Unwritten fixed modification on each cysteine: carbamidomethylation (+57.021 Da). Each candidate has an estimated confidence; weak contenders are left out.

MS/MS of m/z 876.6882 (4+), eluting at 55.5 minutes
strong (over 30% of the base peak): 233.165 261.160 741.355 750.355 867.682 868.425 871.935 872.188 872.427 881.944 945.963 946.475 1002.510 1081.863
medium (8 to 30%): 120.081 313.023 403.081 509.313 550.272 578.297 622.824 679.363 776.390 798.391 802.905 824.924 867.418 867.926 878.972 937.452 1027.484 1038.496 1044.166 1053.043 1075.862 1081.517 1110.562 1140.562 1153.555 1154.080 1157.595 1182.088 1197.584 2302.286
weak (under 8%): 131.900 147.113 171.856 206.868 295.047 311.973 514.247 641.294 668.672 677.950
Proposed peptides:
1. FILGSAHDADIGSNTLQNYQLSPSDHFSLINK picked at isotope +1 0.90
Mods: none; Chemical formula: C155H236N42O51; Explained intensity: 56%; Source protein: Protocadherin gamma-B4 (PCDHGB4, Q9UN71); Observed mass: 3502.724 Da (M+1 peak); Order not fixed by the main ion series: F1-I2, L3-D10, S13-N14, Y19-Q20, P23-I30
What each peak is:
F immonium 120.081
y1 147.113
a2 233.165
b2 261.160
b10^2 514.247
y14^3 550.272
y11^2 622.824
y17^3 668.672
y12^2 679.363
b15-18^2 741.355
b15^2 750.355
b16-17^2 798.391
y14^2 824.924
prec-18^4 871.935
prec-17^4 872.188
y15^2 881.944
y16-17^2 937.452
y16^2 945.963
y17^2 1002.510
b10 1027.484
y18^2 1053.043
b30^3 1081.517
b11 1140.562
y20^2 1153.555
y10 1157.595
y21^2 1182.088
b12 1197.584

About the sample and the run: Origin (species): Homo sapiens. Digest: trypsin. These are HCD spectra.